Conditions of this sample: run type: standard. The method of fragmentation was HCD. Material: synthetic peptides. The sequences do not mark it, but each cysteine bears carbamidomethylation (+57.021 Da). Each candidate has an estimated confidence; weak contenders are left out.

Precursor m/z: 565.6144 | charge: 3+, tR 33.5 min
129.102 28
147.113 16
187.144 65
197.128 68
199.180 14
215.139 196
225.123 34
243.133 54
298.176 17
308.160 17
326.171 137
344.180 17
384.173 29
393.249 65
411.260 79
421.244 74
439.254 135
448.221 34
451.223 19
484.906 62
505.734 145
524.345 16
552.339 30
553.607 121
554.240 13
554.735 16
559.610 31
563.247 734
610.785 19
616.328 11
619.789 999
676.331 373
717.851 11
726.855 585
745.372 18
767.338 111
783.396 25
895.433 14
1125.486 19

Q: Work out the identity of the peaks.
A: y1-H2O (129.102) | y1 (147.113) | a2 (215.139) | b2-H2O (225.123) | b2 (243.133) | b3-H2O (326.171) | b3 (344.180) | y6^2+ (384.173) | b4-H2O (439.254) | y7^2+ (448.221) | y11^3+ (451.223) | y12^3+ (484.906) | y8^2+ (505.734) | b5-H2O (552.339) | y9-H2O^2+ (554.240) | y9-NH3^2+ (554.735) | prec-H2O^3+ (559.610) | y9^2+ (563.247) | y10-H2O^2+ (610.785) | y10^2+ (619.789) | y11^2+ (676.331) | y12-H2O^2+ (717.851) | y12^2+ (726.855) | y6 (767.338) | y13^2+ (783.396) | y7 (895.433) | y9 (1125.486)

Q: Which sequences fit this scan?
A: ELTLIDDKPYCAEK
Estimated confidence: 0.99